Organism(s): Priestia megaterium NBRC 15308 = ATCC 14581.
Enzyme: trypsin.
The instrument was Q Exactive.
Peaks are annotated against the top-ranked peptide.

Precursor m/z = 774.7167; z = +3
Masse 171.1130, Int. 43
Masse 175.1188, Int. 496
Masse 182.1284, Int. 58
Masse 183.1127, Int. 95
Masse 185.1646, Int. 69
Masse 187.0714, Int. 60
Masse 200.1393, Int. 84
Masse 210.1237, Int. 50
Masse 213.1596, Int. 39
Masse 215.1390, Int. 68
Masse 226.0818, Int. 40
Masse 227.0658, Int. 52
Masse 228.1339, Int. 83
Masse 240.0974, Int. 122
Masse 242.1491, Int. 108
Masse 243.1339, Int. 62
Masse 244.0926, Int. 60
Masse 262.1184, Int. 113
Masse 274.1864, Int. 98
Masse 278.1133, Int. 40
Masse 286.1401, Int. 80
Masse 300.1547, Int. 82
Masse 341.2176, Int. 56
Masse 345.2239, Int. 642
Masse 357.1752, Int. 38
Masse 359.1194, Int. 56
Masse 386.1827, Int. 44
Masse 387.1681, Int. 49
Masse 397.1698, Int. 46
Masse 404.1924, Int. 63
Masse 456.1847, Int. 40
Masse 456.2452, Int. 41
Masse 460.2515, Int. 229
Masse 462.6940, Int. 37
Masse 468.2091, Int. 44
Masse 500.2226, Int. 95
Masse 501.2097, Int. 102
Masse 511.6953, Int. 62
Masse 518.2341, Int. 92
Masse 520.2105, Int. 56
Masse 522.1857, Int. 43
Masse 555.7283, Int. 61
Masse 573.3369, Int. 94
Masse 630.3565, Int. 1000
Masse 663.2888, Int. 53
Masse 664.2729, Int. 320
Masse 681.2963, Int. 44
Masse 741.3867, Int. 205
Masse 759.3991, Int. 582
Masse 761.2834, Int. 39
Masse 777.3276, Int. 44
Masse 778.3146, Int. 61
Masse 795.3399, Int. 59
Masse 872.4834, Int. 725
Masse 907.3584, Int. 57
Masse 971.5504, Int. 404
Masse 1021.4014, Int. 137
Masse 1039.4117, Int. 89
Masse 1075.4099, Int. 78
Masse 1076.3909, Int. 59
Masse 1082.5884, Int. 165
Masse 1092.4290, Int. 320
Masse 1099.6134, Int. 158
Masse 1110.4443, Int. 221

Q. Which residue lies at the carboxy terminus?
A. Residue: arginine (R).

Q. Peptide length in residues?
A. It has 20 residues.

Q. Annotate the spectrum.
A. 171.1130 is internal-GL; 175.1188 is y1; 185.1646 is internal-VL-CO; 187.0714 is internal-DA; 200.1393 is internal-QV-CO; 213.1596 is internal-VL; 215.1390 is internal-LE-CO; 226.0818 is internal-NE-H2O; 228.1339 is internal-QV; 240.0974 is b2-NH3; 242.1491 is internal-IQ; 243.1339 is internal-LE; 244.0926 is internal-NE; 262.1184 is internal-FN; 274.1864 is y2; 278.1133 is internal-NY; 286.1401 is internal-GLD; 300.1547 is internal-DAI; 341.2176 is internal-IQV; 345.2239 is y3; 357.1752 is internal-GLDA; 359.1194 is internal-NED; 386.1827 is b3-H2O; 387.1681 is b3-NH3; 404.1924 is b3; 460.2515 is y4; 500.2226 is b4-H2O; 501.2097 is b4-NH3; 518.2341 is b4; 522.1857 is internal-YNED; 573.3369 is y5; 630.3565 is y6; 663.2888 is b5-H2O; 664.2729 is b5-NH3; 681.2963 is b5; 741.3867 is y7-H2O; 759.3991 is y7; 777.3276 is b6-H2O; 778.3146 is b6-NH3; 795.3399 is b6; 872.4834 is y8; 907.3584 is b7-NH3; 971.5504 is y9; 1021.4014 is b8-H2O; 1039.4117 is b8; 1082.5884 is y10-NH3; 1092.4290 is b9-H2O; 1099.6134 is y10; 1110.4443 is b9

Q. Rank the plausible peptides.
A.
1) QQFNYNEDAIQVLEGLDAVR | high

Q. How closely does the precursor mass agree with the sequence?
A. The deviation from the calculated m/z of 774.7169 is -0.2 ppm.

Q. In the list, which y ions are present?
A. y1, y2, y3, y4, y5, y6, y7, y8, y9 and y10.